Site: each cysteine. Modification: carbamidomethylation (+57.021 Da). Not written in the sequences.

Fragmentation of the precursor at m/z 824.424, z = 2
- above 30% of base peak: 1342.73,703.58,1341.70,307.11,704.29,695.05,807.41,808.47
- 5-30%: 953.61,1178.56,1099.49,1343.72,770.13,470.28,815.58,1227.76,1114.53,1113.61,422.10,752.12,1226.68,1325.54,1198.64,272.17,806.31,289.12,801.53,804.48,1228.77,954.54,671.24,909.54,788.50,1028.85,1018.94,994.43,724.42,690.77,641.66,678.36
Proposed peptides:
1) LEARPTATLCIDCK: 99%
Modifications: only the fixed ones
Calculated mass: 1646.8120 Da
Matched intensity: 44%
Bonds covered: 7 of 13
Observed mass: 1646.833 Da
Fragment matches: y12^2+ at 703.58; b12 at 1341.70; y2 at 307.11; b9 at 953.61; y10 at 1178.56; b4 at 470.28; parent-18^2+ at 815.58; b10 at 1113.61; y3 at 422.10; b11 at 1226.68; a11 at 1198.64; y2-18 at 289.12; b9 M+1 at 954.54; y7 at 909.54; y5-17 at 678.36

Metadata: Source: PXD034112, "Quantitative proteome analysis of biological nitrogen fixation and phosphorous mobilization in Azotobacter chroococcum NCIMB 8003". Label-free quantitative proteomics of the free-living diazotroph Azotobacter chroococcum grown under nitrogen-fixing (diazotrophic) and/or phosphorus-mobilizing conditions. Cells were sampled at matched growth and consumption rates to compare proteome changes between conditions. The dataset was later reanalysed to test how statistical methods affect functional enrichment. Recorded for this sample: organism: Azotobacter chroococcum; strain: NCIMB 8003; material: cells. The proteins had been digested by trypsin. MS instrument: Orbitrap Fusion | fragmentation: CID. Fragments were measured at unit resolution, so match them within 0.5 m/z.